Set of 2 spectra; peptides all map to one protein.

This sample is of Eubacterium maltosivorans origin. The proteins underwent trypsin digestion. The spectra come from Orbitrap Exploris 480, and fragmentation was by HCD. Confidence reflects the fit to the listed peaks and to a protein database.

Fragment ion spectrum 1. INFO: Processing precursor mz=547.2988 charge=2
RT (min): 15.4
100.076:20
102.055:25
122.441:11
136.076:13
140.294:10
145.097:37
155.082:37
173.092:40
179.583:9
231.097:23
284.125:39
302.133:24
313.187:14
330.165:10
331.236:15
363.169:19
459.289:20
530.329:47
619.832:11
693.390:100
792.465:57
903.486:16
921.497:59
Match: ATEVYAQLAK, probability 99%
Peak identities:
331.236,y3
459.289,y4
530.329,y5
693.390,y6
792.465,y7
921.497,y8
173.092,b2
302.133,b3
903.486,y8-18
155.082,b2-18
284.125,b3-18
145.097,a2
231.097,internal TE
313.187,internal AQL
330.165,internal TEV
102.055,Imm-E
136.076,Imm-Y

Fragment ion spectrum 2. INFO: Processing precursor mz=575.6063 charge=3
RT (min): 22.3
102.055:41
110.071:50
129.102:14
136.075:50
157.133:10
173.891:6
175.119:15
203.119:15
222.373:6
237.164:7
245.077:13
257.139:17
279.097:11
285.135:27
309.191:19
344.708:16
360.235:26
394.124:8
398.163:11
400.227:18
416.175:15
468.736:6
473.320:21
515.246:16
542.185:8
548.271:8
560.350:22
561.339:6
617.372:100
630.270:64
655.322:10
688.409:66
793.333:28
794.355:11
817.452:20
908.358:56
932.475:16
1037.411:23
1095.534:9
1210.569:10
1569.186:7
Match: HFMVDYDEAGSIGKR, probability 99%
Peak identities:
175.119,y1
360.235,y3
473.320,y4
237.164,y4^2+
560.350,y5
617.372,y6
309.191,y6^2+
688.409,y7
344.708,y7^2+
817.452,y8
932.475,y9
1095.534,y10
548.271,y10^2+
1210.569,y11
655.322,y12^2+
285.135,b2
416.175,b3
515.246,b4
630.270,b5
793.333,b6
908.358,b7
1037.411,b8
400.227,y8-18^2+
398.163,b3-18
257.139,a2
245.077,internal DE
279.097,internal DY
394.124,internal DYD
102.055,Imm-E
110.071,Imm-H
136.075,Imm-Y

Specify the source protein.
Glycine--tRNA ligase (glyQS, A0A4P9CCK3).

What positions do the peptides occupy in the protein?
ATEVYAQLAK (384-393), HFMVDYDEAGSIGKR (394-408).

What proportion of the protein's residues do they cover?
25 of 461 residues covered (5%).